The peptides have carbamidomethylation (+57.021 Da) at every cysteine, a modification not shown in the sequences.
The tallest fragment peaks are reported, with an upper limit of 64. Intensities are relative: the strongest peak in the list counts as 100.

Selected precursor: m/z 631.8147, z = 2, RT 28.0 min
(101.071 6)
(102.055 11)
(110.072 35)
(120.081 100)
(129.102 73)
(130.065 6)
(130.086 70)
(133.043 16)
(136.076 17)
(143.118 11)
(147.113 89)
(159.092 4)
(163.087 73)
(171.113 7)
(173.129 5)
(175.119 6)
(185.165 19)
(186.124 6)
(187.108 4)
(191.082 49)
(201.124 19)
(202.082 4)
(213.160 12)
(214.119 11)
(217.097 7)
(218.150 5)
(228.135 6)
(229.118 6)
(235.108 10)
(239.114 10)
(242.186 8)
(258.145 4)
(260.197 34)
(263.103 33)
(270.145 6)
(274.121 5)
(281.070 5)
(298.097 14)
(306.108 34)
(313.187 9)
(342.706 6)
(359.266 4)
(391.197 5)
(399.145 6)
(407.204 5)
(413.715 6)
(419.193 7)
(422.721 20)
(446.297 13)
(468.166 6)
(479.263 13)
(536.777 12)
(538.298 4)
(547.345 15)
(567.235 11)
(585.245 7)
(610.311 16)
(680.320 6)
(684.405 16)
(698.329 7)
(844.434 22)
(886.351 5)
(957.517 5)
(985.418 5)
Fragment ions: 147.113 = y(1) +K, 260.197 = y(2) +L, 359.266 = y(3) +V, 446.297 = y(4) +S, 547.345 = y(5) +T, 684.405 = y(6) +H, 342.706 = y(6)^2, 844.434 = y(7) +C, 422.721 = y(7)^2, 957.517 = y(8) +I, 479.263 = y(8)^2, 536.777 = y(9)^2 +D, 191.082 = b(1) +[Carbamyl]-F, 306.108 = b(2) +D, 419.193 = b(3) +I, 129.102 = y(1)-H2O, 130.086 = y(1)-NH3, 242.186 = y(2)-H2O, 413.715 = y(7)-H2O^2, 886.351 = b(7)-H2O, 985.418 = b(8)-H2O, 163.087 = a(1), 391.197 = a(3), 185.165 = int(VL-CO), 187.108 = int(SV), 201.124 = int(DI-CO), 213.160 = int(VL), 229.118 = int(DI), 239.114 = int(HT), 274.121 = int(IC), 298.097 = int(CH), 399.145 = int(CHT), 110.072 = immonium H, 120.081 = immonium F, 133.043 = immonium C(cam)
Shortlist:
1. [Carbamyl]-FDICHTSVLK: 0.90
Modifications: carbamylation on the N-terminus
Precursor mass error: +1.9 ppm
Explained intensity: 77%
Bond coverage: 9 of 9
Observed mass: 1261.615 Da
Order taken from the database: none

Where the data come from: Proteolysis: trypsin. Acquired on Q Exactive with HCD.